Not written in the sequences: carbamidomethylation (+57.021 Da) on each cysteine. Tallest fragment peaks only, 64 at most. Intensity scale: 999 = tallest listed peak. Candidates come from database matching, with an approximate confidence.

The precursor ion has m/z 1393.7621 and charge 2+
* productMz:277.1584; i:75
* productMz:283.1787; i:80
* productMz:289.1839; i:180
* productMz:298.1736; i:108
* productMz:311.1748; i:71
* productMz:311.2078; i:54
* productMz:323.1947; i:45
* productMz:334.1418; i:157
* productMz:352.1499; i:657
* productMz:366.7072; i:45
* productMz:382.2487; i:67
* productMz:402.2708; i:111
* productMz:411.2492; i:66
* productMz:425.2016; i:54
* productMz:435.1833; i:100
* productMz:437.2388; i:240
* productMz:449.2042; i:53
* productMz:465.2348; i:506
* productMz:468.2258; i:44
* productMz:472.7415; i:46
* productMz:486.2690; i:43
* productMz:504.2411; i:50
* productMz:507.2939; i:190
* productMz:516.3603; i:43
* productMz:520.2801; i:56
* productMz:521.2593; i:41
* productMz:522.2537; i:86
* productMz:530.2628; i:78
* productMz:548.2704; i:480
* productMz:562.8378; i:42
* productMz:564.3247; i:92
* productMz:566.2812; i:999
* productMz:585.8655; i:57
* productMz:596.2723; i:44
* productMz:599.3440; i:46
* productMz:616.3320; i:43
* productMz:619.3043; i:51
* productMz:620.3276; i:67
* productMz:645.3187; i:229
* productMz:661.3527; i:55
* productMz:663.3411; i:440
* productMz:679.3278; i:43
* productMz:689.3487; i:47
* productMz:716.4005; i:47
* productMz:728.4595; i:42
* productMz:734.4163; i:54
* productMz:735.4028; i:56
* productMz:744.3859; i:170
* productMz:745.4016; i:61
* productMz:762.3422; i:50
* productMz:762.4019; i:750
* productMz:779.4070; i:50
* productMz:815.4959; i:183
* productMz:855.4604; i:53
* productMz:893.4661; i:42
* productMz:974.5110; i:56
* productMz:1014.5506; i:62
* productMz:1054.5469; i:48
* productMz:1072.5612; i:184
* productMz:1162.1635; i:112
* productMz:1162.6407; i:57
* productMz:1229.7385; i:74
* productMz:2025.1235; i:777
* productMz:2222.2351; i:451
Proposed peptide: TSYITPVPGGVGPMTVAMLVSNVLLAAK
Est. probability: 0.90
Modified residues: none | Elemental formula: C126H212N30O36S2 | Theoretical neutral mass: 2785.5122 Da | Error: -0.9 ppm | Share of listed intensity explained: 69% | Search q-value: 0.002 | Observed mass: 2785.510 Da | Residues the ladder does not order: T1-Y3, P8-V11, G12-V16, A17-V20, N22-L24, A26-K28
Peak assignments:
mz,ion
289.1839,y3
298.1736,int(TPV)
334.1418,b3-18
352.1499,b3
402.2708,y4
437.2388,a4
465.2348,b4
507.2939,int(PVPGGV)
548.2704,b5-18
566.2812,b5
645.3187,b6-18
663.3411,b6
728.4595,y7
744.3859,b7-18
762.4019,b7
815.4959,y8
1054.5469,b11-18
1072.5612,b11
1229.7385,y12
2025.1235,y21

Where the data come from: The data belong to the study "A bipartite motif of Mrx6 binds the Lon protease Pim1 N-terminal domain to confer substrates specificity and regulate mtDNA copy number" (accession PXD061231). The sample material stems from Saccharomyces cerevisiae. Sample details: material: mitochondria. Cleaved with trypsin. The instrument used was impact II. The peak lists were processed by MaxQuant, which moves fragments of known charge to their 1+ m/z.